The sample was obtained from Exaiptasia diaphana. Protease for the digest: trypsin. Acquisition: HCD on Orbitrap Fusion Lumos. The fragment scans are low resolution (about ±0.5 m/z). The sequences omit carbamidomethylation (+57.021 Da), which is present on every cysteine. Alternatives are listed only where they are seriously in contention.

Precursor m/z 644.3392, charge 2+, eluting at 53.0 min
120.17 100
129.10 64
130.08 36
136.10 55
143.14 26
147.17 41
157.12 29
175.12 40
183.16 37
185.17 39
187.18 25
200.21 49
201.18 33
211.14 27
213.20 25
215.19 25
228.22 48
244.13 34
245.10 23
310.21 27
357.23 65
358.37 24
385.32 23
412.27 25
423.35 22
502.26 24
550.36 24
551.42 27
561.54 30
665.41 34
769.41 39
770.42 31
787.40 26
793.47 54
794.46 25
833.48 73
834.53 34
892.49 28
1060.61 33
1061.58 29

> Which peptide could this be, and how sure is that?
INSGFAFQIYK (0.99)

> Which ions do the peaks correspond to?
120.17 = imm F; 129.10 = y1-H2O; 136.10 = imm Y; 200.21 = a2; 228.22 = b2; 147.17 = y1; 769.41 = y6; 1060.61 = y9; 211.14 = b2-NH3; 551.42 = y4; 310.21 = y2; 502.26 = b5-NH3; 385.32 = y6++; 423.35 = y3

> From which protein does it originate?
Uncharacterized protein (A0A913XTY2), residues 235 to 245.

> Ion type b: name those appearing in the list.
b2.